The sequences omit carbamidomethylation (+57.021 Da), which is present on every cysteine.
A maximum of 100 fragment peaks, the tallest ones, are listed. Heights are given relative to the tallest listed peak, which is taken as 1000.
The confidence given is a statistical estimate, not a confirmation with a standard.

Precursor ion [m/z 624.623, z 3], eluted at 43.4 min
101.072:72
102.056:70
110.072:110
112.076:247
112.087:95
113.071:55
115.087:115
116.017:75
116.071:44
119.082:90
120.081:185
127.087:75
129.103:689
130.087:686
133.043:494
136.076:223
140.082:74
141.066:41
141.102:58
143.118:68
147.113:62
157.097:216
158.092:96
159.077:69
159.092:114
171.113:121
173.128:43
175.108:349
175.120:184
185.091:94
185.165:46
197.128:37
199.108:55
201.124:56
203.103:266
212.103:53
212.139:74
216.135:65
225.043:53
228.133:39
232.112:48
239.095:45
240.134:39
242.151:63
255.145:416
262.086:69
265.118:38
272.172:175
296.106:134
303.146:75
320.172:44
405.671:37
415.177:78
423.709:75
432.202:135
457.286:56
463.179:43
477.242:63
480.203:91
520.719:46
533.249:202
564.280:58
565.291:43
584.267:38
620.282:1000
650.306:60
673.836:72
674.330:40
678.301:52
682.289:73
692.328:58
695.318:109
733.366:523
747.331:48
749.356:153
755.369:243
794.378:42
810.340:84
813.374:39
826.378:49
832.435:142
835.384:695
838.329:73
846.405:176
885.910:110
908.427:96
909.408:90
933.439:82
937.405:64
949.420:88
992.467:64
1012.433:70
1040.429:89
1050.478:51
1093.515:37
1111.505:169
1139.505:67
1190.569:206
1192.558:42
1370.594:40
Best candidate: TTCYRPTCVISTCPR
Confidence: very high, 99%
Other candidates: -
Calculated monoisotopic mass: 1870.8488 Da | Explained intensity: 53% | Stretches of unproven order: none
Explained peaks: 112.087 = imm R-NH3, 133.043 = imm C(cam), 136.076 = imm Y, 158.092 = y1-NH3+, 171.113 = PT-CO internal, 173.128 = IS-CO internal, 175.108 = a2+, 175.120 = y1+, 185.091 = b2-H2O+, 199.108 = PT internal, 201.124 = IS internal, 203.103 = b2+, 255.145 = y2-NH3+, 262.086 = TC internal, 272.172 = y2+, 320.172 = YR internal, 415.177 = y3-NH3+, 432.202 = y3+, 480.203 = CYR internal, 520.719 = b8++, 533.249 = y4+, 620.282 = y5+, 673.836 = y11++, 733.366 = y6+, 755.369 = y12++, 826.378 = y13-H2O++, 832.435 = y7+, 835.384 = y13++, 885.910 = y14++, 992.467 = y8+, 1012.433 = a8+, 1040.429 = b8+, 1093.515 = y9+, 1111.505 = a9+, 1139.505 = b9+, 1190.569 = y10+

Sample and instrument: The biological source of the sample is Homo sapiens. Sample conditions: material: peripheral blood mononuclear cells; treatment: inflammatory stimulation; extract: nuclear proteins; method: Q Exactive LC-MS/MS. The fragments were produced by HCD.